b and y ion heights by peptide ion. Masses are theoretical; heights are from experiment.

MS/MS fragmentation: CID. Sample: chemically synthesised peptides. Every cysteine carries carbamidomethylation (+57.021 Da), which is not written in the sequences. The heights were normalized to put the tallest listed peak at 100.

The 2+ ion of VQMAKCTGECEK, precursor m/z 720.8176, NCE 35
671.2834, int 100.00 y11(2+)
883.3284, int 78.37 y7
607.2542, int 60.79 y10(2+)
1213.5010, int 56.74 y10
1011.4234, int 47.29 y8
1082.4604, int 40.55 y9
622.2501, int 39.18 y5
359.1747, int 22.97 b3
228.1343, int 21.62 b2
1005.4492, int 13.51 b9
430.2119, int 12.16 b4
436.1860, int 12.16 y3
647.7649, int 10.81 b11(2+)
506.2153, int 9.46 y8(2+)
541.7339, int 9.46 y9(2+)
1294.5225, int 9.46 b11
819.3851, int 8.11 b7
583.2436, int 6.76 b10(2+)
558.3068, int 4.05 b5
565.2286, int 4.05 y4
276.1554, int 2.70 y2
442.1678, int 2.70 y7(2+)
438.7069, int 1.35 b8(2+)
503.2282, int 1.35 b9(2+)
876.4066, int 1.35 b8
1165.4799, int 1.35 b10

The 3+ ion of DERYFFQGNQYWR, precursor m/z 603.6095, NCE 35
823.3846, int 100.00 y6
524.2616, int 64.01 y3
493.7220, int 60.99 b7(2+)
643.2834, int 60.99 b10(2+)
711.3097, int 48.00 b5
361.1983, int 42.99 y2
429.6927, int 37.01 b6(2+)
476.2252, int 37.01 y7(2+)
724.8151, int 37.01 b11(2+)
858.3781, int 36.01 b6
652.3202, int 33.01 y4
817.8548, int 31.01 b12(2+)
579.2542, int 28.00 b9(2+)
522.2327, int 26.00 b8(2+)
766.3631, int 25.00 y5
986.4366, int 23.00 b7
412.1959, int 21.00 y6(2+)
549.7594, int 15.00 y8(2+)
951.4431, int 15.00 y7
383.6852, int 12.00 y5(2+)
782.8759, int 12.00 y11(2+)
564.2413, int 7.00 b4
1043.4581, int 7.00 b8
175.1190, int 6.00 y1
704.8253, int 6.00 y10(2+)
401.1779, int 5.00 b3
326.6637, int 4.00 y4(2+)
356.1585, int 4.00 b5(2+)
623.2936, int 4.00 y9(2+)
245.0768, int 3.00 b2
1157.5011, int 2.00 b9
1098.5116, int 1.00 y8

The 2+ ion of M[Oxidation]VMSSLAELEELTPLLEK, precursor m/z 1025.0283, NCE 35
599.3763, int 100.00 y5
700.4240, int 89.01 y6
1071.5933, int 31.01 y9
942.5506, int 25.00 y8
1349.6327, int 25.00 b12
1450.6804, int 24.00 b13
1184.6772, int 21.00 y10
1313.7198, int 18.01 y11
813.5081, int 17.00 y7
978.4634, int 17.00 b9
1384.7570, int 15.00 y12
389.2395, int 12.00 y3
1107.5061, int 11.00 b10
865.3794, int 10.00 b8
1236.5487, int 10.00 b11
736.3368, int 7.00 b7
665.2997, int 4.00 b6
1497.8411, int 4.00 y13
502.3235, int 3.00 y4
901.9764, int 3.00 y16(2+)
378.1516, int 2.00 b3
536.3002, int 2.00 y9(2+)
552.2156, int 2.00 b5
657.3636, int 2.00 y11(2+)
1773.9012, int 2.00 b16
749.4242, int 1.00 y13(2+)
1660.8173, int 1.00 b15
1671.9052, int 1.00 y15